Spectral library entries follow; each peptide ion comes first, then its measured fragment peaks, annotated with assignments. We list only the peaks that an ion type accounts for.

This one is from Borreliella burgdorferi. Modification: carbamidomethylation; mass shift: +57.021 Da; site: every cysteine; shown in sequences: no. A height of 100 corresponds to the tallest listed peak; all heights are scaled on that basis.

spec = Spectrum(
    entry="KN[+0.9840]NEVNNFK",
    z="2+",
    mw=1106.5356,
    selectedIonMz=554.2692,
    peaks=[(84.045, 19, "imm(E-H2O)"), (84.081, 76, "imm(K-NH3)"), (87.056, 6, "imm(N)"), (101.108, 8, "a1"), (102.056, 10, "imm(E)"), (120.082, 19, "imm(F)"), (129.103, 100, "y1-H2O"), (130.087, 14, "y1-NH3"), (147.114, 24, "y1"), (226.120, 8, "b2-H2O"), (227.104, 5, "b2-NH3"), (244.111, 3, "b4 2+"), (244.131, 6, "b2"), (276.172, 3, "y2-H2O"), (294.184, 5, "y2"), (545.272, 15, "precursor-H2O 2+"), (545.765, 13, "precursor-NH3 2+"), (750.372, 3, "y6"), (846.407, 13, "y7-H2O"), (864.419, 15, "y7"), (943.419, 3, "b8-H2O"), (961.435, 21, "b8"), (979.446, 29, "y8")]
)
Conf.: 90%

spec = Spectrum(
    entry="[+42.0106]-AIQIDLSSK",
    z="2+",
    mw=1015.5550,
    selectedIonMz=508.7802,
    peaks=[(84.045, 2, "imm(Q-NH3)"), (84.081, 6, "imm(K-NH3)"), (86.097, 100, "imm(L/I)"), (101.071, 2, "imm(Q)"), (129.102, 11, "y1-H2O"), (130.086, 3, "y1-NH3"), (147.113, 7, "y1"), (316.151, 2, "int DLS"), (342.203, 2, "int IDL"), (355.235, 3, "int IQI"), (403.184, 2, "int DLSS"), (434.262, 14, "y4"), (443.257, 11, "y8-H2O 2+"), (470.261, 2, "int IQID"), (499.776, 5, "precursor-H2O 2+"), (549.289, 15, "y5"), (885.503, 2, "y8-H2O"), (886.489, 17, "y8-NH3"), (903.513, 10, "y8")]
)
Conf.: 85%
Other possibilities: [+42.0106]-AQIIDLSSK, probability 5%

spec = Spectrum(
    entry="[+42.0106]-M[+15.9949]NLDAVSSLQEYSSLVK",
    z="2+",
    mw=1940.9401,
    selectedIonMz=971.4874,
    peaks=[(129.102, 20, "y1-H2O"), (130.086, 8, "y1-NH3"), (136.076, 21, "imm(Y)"), (147.113, 14, "y1"), (246.181, 10, "y2"), (359.268, 4, "y3"), (421.172, 3, "int QEY"), (446.298, 9, "y4"), (533.331, 14, "y5"), (696.394, 14, "y6"), (825.436, 15, "y7"), (935.480, 5, "y8-H2O"), (936.474, 6, "y8-NH3"), (953.494, 19, "y8"), (1066.580, 17, "y9"), (1153.612, 24, "y10"), (1222.632, 6, "y11-H2O"), (1240.644, 100, "y11"), (1339.714, 31, "y12"), (1410.751, 21, "y13"), (1525.778, 37, "y14")]
)
Conf.: 90%